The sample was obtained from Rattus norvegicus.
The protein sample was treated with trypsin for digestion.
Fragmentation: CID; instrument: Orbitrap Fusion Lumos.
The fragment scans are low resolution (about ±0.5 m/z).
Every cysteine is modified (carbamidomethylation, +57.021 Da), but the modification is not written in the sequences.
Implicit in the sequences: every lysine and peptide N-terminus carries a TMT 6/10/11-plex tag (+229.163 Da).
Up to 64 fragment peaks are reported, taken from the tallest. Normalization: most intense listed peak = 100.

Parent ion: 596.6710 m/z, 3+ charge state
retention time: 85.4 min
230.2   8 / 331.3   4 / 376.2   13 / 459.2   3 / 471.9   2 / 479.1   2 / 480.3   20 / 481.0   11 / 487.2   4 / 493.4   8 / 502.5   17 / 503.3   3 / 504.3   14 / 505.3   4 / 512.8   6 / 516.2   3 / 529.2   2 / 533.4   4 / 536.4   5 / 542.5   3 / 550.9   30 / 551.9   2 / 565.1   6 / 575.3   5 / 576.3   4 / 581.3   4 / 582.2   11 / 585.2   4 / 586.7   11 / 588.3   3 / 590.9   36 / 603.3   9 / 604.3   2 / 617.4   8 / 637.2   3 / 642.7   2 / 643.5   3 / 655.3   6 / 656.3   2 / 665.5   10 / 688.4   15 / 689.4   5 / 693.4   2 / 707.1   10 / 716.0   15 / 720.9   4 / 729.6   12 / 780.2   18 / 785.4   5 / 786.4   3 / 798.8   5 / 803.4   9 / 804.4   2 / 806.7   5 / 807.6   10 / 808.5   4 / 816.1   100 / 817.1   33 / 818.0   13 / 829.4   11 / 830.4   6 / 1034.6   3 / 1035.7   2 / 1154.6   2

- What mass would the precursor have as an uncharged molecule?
  Take the m/z, subtract 1.00728, multiply what remains by 3, and you get 1786.991 Da.

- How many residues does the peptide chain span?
  Residues: 12.

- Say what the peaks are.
  230.2  b2^2
331.3  b1
376.2  y1
459.2  b2
480.3  y6^2
493.4  b7^2
504.3  y2
505.3  y2 iso1
516.2  b3
550.9  b8^2
575.3  a4
586.7  b9^2
590.9  precursor-18^3
603.3  b4
604.3  b4 iso1
617.4  y3
665.5  y10^2
688.4  y4
689.4  y4 iso1
707.1  b11^2
729.6  y11^2
785.4  y5-18
803.4  y5
804.4  y5 iso1
829.4  b6
830.4  b6 iso1
1154.6  b9-17

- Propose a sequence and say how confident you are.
  TQGSPERDALQK
Probability correct: 0.99

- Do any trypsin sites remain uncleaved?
  Cleavage did not occur after R7; the total is 1.